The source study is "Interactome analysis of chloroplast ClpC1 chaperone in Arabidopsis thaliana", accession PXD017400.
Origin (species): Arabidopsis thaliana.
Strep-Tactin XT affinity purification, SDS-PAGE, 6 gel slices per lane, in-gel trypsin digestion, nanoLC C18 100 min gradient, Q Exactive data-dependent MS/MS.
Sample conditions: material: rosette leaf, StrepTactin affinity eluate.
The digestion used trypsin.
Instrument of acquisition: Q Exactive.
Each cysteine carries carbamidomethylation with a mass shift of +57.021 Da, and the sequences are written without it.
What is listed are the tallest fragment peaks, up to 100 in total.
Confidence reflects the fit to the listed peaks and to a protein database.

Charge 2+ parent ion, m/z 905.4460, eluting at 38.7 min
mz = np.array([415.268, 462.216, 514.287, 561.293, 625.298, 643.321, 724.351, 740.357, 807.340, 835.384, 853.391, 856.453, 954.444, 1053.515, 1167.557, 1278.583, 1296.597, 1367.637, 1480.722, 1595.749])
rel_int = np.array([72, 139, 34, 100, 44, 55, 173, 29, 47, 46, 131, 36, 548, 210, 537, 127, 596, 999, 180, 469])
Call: TLDIAENVTEYVDEAK [99%]
Modifications: none; Elemental formula: C78H124N18O31; Calculated mass: 1808.8680 Da; Precursor mass error: +5.2 ppm; Matched intensity: 95%; Bonds covered: 11 of 15; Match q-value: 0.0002; Observed mass: 1808.877 Da
Ions assigned: 462.22 is y4 | 561.29 is y5 | 724.35 is y6 | 853.39 is y7 | 954.44 is y8 | 1053.52 is y9 | 1167.56 is y10 | 1296.60 is y11 | 1367.64 is y12 | 1480.72 is y13 | 1595.75 is y14 | 514.29 is b5 | 856.45 is b8 | 835.38 is y7-H2O | 1278.58 is y11-H2O | 740.36 is b7-NH3